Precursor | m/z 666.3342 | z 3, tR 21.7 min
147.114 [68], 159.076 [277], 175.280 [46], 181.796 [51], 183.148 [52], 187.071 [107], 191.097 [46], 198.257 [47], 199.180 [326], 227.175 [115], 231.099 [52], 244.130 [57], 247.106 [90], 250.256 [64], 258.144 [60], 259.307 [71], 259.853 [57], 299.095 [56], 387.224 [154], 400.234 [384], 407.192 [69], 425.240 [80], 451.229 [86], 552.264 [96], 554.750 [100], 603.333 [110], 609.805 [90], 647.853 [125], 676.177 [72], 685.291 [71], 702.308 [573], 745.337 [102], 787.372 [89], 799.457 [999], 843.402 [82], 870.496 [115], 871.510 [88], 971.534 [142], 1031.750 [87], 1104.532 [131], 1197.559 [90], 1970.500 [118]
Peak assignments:
147.11: y1
603.33: y5
799.46: y7
400.23: y7++
870.50: y8
971.53: y9
647.85: y12++
187.07: b2
702.31: b7
1197.56: b12
258.14: y2-H2O
685.29: b7-NH3
554.75: b11-H2O++
159.08: a2
231.10: internal-ET
244.13: internal-DK
425.24: internal-PVEV
Putative peptide: DAGTDKNPPETAPVEVVEK selected as M+1
Assignment confidence: highly likely, 90%
Modifications: none
Formula: C85H138N22O33
Calculated mass: 1994.9797 Da
Bond coverage: 7 of 18
From protein: Msx2-interacting protein (SPEN, Q96T58)
Taxon: Homo sapiens
Order not shown by the fragments: D1-A2, G3-N7, P8-E10, P13-V14, E15-E18

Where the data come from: The sample derives from Homo sapiens. The sample: run type: fraction series; strain: Hep3B; material: cells; health: hepatocellular carcinoma; method: Q Exactive, data-dependent LC-MS/MS; fraction: fraction 15. Tandem mass spectra were obtained by HCD.